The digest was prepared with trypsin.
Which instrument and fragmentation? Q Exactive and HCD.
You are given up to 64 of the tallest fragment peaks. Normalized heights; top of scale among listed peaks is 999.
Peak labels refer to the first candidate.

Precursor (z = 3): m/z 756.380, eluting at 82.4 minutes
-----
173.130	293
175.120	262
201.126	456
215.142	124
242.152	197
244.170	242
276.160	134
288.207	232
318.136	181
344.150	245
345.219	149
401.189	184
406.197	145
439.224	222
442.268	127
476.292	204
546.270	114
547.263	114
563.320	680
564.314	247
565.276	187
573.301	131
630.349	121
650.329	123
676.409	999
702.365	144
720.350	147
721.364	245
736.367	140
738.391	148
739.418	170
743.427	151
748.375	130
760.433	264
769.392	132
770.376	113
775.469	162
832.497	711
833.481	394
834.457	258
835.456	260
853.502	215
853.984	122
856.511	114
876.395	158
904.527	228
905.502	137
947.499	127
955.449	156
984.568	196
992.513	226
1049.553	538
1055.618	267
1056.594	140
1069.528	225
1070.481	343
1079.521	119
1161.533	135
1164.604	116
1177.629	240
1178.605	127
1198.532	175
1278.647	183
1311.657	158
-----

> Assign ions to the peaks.
175.120 (y1+) | 288.207 (y2+) | 476.292 (y4+) | 563.320 (y5+) | 676.409 (y6+) | 775.469 (y7+) | 832.497 (y8+) | 992.513 (y9+) | 1049.553 (y10+) | 1177.629 (y12+) | 1278.647 (y13+) | 201.126 (b2+) | 442.268 (b4+) | 876.395 (b7+) | 173.130 (a2+)

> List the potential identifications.
- LSLQNC[+57.0215]C[+57.0215]LTGAGC[+57.0215]GVLSSTLR, probability 99%

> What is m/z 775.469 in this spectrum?
m/z 775.469 corresponds to y7+, i.e. the last 7 residues (VLSSTLR), charge 1+.

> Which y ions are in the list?
y1, y2, y4, y5, y6, y7, y8, y9, y10, y12 and y13.

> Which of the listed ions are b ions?
b2, b4 and b7.